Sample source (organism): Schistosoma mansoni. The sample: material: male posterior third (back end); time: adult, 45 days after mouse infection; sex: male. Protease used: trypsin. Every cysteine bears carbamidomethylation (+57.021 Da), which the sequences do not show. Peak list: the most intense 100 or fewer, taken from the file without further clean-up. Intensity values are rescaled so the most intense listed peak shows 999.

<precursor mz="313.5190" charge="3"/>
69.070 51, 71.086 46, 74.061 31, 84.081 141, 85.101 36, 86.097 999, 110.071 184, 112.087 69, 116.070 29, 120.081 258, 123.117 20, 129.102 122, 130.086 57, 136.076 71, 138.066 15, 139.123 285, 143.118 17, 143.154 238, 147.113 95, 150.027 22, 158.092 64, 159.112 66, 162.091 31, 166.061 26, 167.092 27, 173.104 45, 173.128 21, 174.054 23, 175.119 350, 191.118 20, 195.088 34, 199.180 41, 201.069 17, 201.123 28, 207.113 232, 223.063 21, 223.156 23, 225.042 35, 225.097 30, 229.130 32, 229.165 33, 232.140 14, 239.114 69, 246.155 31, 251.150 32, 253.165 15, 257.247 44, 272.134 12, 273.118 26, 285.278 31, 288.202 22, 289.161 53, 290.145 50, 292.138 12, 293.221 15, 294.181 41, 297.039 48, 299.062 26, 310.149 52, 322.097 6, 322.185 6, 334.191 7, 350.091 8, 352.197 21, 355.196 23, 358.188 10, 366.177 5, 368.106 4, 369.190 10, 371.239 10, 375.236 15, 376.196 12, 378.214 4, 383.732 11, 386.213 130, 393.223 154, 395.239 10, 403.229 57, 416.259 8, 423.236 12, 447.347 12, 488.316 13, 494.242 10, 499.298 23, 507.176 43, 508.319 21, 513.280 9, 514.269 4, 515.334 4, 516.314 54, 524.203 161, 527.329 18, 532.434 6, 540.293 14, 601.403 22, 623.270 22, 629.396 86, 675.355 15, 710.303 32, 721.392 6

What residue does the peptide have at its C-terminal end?
R, arginine.

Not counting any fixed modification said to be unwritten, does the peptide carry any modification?
No, there is none to report.

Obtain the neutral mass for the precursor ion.
Using (m/z − 1.00728) × 3, the mass is 937.535 Da.

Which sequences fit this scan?
ATHLLLDR
Estimated probability: 99%

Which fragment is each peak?
74.061 = imm. T, 86.097 = imm. L/I, 110.071 = imm. H, 112.087 = imm. R-NH3, 158.092 = y1-NH3, 175.119 = y1, 272.134 = y2-H2O, 273.118 = y2-NH3, 290.145 = y2, 292.138 = b3-H2O, 310.149 = b3, 352.197 = internal THL, 383.732 = y6^2, 395.239 = a4, 403.229 = y3, 423.236 = b4, 516.314 = y4, 629.396 = y5

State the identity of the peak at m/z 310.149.
The ion at m/z 310.149 is b3, corresponding to the first 3 residues (ATH), charge 1+.

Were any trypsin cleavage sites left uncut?
No missed cleavages.